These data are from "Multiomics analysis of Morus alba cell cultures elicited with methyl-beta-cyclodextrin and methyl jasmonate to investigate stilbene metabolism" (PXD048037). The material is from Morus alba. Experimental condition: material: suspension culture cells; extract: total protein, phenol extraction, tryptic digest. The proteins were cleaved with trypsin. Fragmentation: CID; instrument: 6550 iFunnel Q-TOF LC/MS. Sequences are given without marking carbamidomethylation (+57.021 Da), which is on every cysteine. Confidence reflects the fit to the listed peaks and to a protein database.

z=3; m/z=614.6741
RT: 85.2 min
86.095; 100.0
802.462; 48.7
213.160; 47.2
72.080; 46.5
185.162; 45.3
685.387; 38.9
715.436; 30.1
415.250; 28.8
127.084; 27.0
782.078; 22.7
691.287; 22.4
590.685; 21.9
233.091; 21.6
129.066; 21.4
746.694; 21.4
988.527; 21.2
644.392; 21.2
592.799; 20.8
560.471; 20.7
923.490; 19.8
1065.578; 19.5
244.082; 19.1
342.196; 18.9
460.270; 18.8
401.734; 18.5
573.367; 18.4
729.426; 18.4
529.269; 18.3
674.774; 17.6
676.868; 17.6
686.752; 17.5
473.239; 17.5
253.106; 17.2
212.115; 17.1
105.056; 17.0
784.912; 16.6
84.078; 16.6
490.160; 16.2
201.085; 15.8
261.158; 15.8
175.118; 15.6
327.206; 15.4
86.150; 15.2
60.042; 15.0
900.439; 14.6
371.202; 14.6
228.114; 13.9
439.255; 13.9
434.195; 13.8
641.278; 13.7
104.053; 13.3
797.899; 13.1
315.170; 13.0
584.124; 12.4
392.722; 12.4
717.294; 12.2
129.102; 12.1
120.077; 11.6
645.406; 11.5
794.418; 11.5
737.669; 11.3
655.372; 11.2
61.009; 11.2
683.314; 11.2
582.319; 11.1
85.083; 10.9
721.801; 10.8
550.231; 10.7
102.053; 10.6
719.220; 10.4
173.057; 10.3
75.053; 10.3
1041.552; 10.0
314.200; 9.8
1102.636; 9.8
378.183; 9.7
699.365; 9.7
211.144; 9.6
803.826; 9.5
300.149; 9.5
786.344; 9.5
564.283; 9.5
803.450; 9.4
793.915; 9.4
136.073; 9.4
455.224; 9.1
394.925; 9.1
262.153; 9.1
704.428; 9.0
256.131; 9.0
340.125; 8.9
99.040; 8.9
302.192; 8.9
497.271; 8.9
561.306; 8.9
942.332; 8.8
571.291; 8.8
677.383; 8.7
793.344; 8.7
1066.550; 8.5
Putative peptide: IVEMPK(carb)LGESAAIEALK - 45%; alternatively LVEMPK(carb)LGESAAIEAIK - 45%
The I/L forms fit the peaks equally well.
Observed mass: 1841.000 Da
Fragment annotation for the leading candidate:
m/z 460.27: y4+
m/z 573.37: y5+
m/z 644.39: y6+
m/z 715.44: y7+
m/z 802.46: y8+
m/z 401.73: y8++
m/z 988.53: y10+
m/z 685.39: y13++
m/z 213.16: b2+
m/z 342.20: b3+
m/z 473.24: b4+
m/z 371.20: b6++
m/z 564.28: b10++
m/z 129.10: y1-H2O+
m/z 392.72: y8-H2O++
m/z 676.87: y13-NH3++
m/z 455.22: b4-H2O+
m/z 185.16: a2+
m/z 314.20: a3+
m/z 72.08: Imm-V
m/z 86.10: Imm-L/I
m/z 102.05: Imm-E
m/z 104.05: Imm-M